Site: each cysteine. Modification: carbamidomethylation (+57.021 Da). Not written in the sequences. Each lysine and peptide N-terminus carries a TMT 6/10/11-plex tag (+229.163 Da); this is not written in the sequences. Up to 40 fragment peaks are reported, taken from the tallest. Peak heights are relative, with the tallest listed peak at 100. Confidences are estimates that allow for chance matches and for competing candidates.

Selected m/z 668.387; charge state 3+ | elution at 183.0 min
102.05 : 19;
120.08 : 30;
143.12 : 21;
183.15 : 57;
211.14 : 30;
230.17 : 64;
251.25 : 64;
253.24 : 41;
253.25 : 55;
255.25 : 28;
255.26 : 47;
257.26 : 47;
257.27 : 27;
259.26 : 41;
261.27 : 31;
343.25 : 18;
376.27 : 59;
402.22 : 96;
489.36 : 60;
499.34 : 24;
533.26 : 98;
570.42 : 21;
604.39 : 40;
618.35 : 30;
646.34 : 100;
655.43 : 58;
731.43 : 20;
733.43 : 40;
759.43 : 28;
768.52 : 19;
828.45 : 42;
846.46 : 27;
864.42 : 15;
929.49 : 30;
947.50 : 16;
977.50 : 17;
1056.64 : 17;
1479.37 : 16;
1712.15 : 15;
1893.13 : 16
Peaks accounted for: 102.05 is immonium E, 183.15 is PI-28 internal, 211.14 is PI internal, 230.17 is tag ion, 376.27 is y1, 402.22 is b2, 489.36 is y2, 533.26 is b3, 604.39 is y3, 618.35 is a4, 646.34 is b4, 731.43 is a5, 733.43 is y4, 759.43 is b5, 828.45 is b6-18, 846.46 is b6, 929.49 is b7-18, 947.50 is b7, 1056.64 is y7
Likeliest peptide: GN(deam)MLLSTPILEDIK - secure
Molecular formula: C84[13C]8H157N17[15N]2O27S | Calculated monoisotopic mass: 2002.1426 Da | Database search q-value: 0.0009

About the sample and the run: Taxonomy: Mytilus galloprovincialis. Sample conditions: material: oocytes; multiplexed conditions: seawater control, DMSO 1.5 M, ethylene glycol 1.5 M, each cryoprotectant with flash freezing or monitored slow freezing; fraction: 5. The enzyme used for digestion was trypsin. Spectra were acquired on LTQ Orbitrap Elite.